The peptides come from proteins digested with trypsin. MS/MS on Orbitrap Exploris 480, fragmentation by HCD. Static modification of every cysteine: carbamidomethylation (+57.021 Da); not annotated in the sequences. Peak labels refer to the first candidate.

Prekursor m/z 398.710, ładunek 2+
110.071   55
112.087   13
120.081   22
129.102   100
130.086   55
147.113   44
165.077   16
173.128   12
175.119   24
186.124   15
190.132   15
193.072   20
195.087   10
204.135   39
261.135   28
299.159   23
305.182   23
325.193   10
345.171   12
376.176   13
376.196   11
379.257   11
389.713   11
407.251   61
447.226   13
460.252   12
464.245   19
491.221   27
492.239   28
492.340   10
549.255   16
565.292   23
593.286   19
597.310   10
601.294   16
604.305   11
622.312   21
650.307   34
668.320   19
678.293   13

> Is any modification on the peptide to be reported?
Nope.

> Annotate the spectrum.
147.11 = y1 +K, 204.14 = y2 +G, 305.18 = y3 +T, 345.17 = b3 +RMG, 492.24 = b4 +F, 593.29 = b5 +T, 650.31 = b6 +G, 129.10 = y1-H2O, 130.09 = y1-NH3, 186.12 = y2-H2O, 464.25 = a4, 565.29 = a5, 622.31 = a6, 112.09 = Imm-R-NH3, 120.08 = Imm-F

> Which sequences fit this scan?
RMGFTGK
Confidence in the match: fairly high, 95%

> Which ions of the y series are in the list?
y1, y2 and y3.

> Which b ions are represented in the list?
b3, b4, b5 and b6.

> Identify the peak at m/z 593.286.
m/z 593.286 is labelled b5, which refers to the first 5 residues (RMGFT), charge 1+.